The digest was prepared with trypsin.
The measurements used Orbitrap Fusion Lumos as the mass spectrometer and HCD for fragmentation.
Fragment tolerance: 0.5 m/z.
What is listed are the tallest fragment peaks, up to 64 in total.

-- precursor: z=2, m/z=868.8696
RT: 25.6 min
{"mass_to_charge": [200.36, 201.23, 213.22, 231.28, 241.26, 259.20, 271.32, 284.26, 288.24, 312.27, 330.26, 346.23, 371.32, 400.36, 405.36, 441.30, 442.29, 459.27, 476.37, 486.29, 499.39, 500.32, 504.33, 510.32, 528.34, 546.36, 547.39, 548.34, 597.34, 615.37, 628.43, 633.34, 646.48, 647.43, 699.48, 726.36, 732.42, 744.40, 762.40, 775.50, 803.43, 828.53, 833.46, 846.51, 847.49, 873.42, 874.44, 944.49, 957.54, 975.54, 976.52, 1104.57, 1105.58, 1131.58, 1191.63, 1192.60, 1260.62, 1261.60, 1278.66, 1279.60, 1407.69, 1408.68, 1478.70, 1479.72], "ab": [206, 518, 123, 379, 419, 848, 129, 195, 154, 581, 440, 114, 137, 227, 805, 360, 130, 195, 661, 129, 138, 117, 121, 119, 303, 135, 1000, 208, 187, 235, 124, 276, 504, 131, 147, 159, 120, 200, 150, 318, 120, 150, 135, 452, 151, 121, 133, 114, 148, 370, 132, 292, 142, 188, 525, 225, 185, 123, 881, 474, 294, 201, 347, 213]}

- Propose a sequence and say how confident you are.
  - EEAESSEEAEVAAKEE (high, 99%)

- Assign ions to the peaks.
  231.28: a(2), 241.26: b(2)-H2O, 259.20: b(2), 312.27: b(3)-H2O, 330.26: b(3), 405.36: y(3), 441.30: b(4)-H2O, 442.29: b(4)-H2O iso1, 459.27: b(4), 476.37: y(4), 528.34: b(5)-H2O, 546.36: b(5), 547.39: y(5), 548.34: y(5) iso1, 615.37: b(6)-H2O, 628.43: y(6)-H2O, 633.34: b(6), 646.48: y(6), 647.43: y(6) iso1, 744.40: b(7)-H2O, 762.40: b(7), 775.50: y(7), 828.53: y(8)-H2O, 846.51: y(8), 847.49: y(8) iso1, 873.42: b(8)-H2O, 944.49: b(9)-H2O, 957.54: y(9)-H2O, 975.54: y(9), 976.52: y(9) iso1, 1104.57: y(10), 1105.58: y(10) iso1, 1191.63: y(11), 1192.60: y(11) iso1, 1260.62: y(12)-H2O, 1278.66: y(12), 1279.60: y(12) iso1, 1407.69: y(13), 1408.68: y(13) iso1, 1478.70: y(14), 1479.72: y(14) iso1

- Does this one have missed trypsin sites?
  missed=1; after K14.

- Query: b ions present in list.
  b2, b3, b4, b5, b6 and b7.

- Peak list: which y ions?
  y3, y4, y5, y6, y7, y8, y9, y10, y11, y12, y13 and y14.

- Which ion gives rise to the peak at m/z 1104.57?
  At m/z 1104.57: y(10), corresponding to the last 10 residues (EEAEVAAKEE), charge 1+.